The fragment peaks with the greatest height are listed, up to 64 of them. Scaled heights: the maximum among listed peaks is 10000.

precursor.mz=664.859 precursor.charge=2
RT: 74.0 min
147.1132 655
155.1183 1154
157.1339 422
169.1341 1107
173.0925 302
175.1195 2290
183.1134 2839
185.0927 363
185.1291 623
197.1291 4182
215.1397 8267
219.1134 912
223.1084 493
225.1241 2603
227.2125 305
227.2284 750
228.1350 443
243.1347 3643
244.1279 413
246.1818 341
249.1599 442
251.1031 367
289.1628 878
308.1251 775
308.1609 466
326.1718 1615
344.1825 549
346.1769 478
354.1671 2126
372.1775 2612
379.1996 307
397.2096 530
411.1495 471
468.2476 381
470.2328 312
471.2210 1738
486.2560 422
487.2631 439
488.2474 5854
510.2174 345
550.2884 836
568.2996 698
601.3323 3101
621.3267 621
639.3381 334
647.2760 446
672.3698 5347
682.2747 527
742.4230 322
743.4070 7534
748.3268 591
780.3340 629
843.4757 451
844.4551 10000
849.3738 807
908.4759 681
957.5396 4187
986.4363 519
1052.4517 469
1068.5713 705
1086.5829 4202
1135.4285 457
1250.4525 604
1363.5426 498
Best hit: EIELTAALPSQ[+0.9840]R 95%
Mods: deamidation on Q11
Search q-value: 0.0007
Observed mass: 1327.703 Da
Residues whose order the peaks leave open: E1-I2, P9-Q11
Fragment annotation: 157.13: internal-AL-CO; 173.09: internal-TA; 175.12: y1; 185.09: internal-PS; 185.13: internal-AL; 215.14: a2; 225.12: b2-H2O; 243.13: b2; 244.13: internal-TAA; 344.18: a3; 354.17: b3-H2O; 372.18: b3; 470.23: y4-H2O; 471.22: y4-NH3; 488.25: y4; 568.30: b5-H2O; 601.33: y5; 639.34: b6-H2O; 672.37: y6; 743.41: y7; 844.46: y8; 957.54: y9; 1068.57: y10-H2O; 1086.58: y10

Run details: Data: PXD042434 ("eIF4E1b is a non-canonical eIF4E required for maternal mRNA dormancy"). The origin of the sample is Danio rerio. The protease used was trypsin. Which fragmentation method? HCD.